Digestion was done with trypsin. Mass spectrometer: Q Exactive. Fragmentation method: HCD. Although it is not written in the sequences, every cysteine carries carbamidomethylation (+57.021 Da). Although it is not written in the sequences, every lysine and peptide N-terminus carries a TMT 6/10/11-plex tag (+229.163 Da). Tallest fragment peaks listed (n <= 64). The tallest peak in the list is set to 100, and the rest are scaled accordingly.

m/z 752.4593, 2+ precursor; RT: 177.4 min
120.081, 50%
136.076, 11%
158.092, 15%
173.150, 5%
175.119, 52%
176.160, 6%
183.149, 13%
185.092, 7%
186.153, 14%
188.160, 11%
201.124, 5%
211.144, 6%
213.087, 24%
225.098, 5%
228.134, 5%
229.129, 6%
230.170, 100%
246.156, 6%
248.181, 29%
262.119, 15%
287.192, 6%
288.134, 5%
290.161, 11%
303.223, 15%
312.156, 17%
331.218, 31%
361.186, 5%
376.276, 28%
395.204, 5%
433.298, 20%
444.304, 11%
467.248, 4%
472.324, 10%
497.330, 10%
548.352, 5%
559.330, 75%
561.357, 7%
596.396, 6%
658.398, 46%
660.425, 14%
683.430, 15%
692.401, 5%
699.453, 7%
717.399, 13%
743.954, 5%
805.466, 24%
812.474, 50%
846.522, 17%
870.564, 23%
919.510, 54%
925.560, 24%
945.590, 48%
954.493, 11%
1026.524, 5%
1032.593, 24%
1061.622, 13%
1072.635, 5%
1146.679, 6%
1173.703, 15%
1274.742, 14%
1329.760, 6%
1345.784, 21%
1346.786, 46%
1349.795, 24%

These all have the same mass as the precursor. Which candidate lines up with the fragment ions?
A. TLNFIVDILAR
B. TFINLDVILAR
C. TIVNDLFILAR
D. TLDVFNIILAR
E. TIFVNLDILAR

Best fit: D

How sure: firm, 99%
Assignments:
mz,ion
120.081,imm F
158.092,y1-NH3
175.119,y1
228.134,int(NI)
229.129,y2-NH3
230.170,intact tag
246.156,y2
262.119,int(FN)
303.223,a1
331.218,b1
361.186,int(VFN)
444.304,b2
472.324,y4
559.330,b3
658.398,b4
699.453,y6
805.466,b5
846.522,y7
919.510,b6
945.590,y8
1032.593,b7
1173.703,y10